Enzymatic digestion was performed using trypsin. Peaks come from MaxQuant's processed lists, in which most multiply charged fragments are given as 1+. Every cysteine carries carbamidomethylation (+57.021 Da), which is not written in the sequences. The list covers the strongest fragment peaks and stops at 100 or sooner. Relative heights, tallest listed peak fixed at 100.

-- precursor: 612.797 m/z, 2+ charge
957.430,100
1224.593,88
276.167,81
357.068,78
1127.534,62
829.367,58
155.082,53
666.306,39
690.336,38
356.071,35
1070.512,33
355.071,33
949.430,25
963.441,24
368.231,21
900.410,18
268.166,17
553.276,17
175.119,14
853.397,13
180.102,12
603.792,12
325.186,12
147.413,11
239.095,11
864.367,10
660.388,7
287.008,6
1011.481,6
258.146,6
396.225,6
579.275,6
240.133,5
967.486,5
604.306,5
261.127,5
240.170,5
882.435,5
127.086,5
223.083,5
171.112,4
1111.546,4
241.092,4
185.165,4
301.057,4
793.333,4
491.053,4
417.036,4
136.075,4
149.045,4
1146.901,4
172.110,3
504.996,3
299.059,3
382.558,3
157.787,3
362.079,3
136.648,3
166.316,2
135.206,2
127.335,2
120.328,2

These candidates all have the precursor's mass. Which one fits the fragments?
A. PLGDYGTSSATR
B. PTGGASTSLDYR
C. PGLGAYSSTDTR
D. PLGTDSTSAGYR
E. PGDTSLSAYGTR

C, that is, PGLGAYSSTDTR. For the b and y ions, the match counts are 6 for A, 2 for B, 14 for C, 5 for D and 6 for E.

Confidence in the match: 99%
What each peak is:
127.086 → a2
136.075 → immonium Y
155.082 → b2
171.112 → int(GL)
175.119 → y1
240.170 → a3
268.166 → b3
276.167 → y2
325.186 → b4
368.231 → a5
396.225 → b5
579.275 → y5
603.792 → precursor-H2O++
666.306 → y6
829.367 → y7
900.410 → y8
949.430 → b10
957.430 → y9
1070.512 → y10
1127.534 → y11
1224.593 → precursor